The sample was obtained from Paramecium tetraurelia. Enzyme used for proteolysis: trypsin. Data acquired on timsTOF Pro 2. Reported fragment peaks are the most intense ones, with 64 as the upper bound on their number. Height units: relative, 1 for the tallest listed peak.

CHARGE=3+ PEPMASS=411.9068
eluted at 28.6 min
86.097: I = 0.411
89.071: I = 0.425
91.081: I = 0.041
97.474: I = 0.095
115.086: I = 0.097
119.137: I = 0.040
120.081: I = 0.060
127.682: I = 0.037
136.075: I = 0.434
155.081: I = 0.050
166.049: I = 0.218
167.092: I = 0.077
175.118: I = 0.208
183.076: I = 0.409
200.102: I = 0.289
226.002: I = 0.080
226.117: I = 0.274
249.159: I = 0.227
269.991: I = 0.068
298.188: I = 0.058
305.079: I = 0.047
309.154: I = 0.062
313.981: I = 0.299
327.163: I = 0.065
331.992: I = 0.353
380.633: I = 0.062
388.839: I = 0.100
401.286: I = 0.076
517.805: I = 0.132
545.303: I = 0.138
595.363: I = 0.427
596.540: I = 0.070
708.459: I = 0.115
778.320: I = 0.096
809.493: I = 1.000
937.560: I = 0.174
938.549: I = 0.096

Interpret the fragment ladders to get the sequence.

Neutral precursor mass: 1232.699 Da, from m/z 411.9068 at charge 3+.

Here is the y series, read from the C-terminus and starting from water plus a proton (19.018):
y1 175.118: +156.100 = R
y3 401.286: +226.168 = tentatively L/I + L/I
y4 595.363: +194.077 = H(+57.02)
y5 708.459: +113.096 = L/I
y6 809.493: +101.034 = T
y7 937.560: +128.067 = Q
The last y ion falls 296.15 short of MH+, which corresponds to an unread stretch

Reading, N- to C-terminus: (296.15 Da)QTLH(+57.02)(226.168 Da)R (unresolved stretches are given as masses). L = Leu or Ile.

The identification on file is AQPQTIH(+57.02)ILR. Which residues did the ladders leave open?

296.15: AQP, 296.148 by calculation
226.168: IL, 226.168 by calculation
The peptide's calculated mass is 1232.699 Da.

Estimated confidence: probable, 90%
Annotated peaks: L/I immonium (86.097); y1 (175.118); b2-NH3 (183.076); b2 (200.102); internal-QP (226.117); y4 2+ (298.188); internal-PQT-H2O (309.154); internal-PQT (327.163); y3 (401.286); y8 2+ (517.805); y4 (595.363); y5 (708.459); y6 (809.493); y7 (937.560)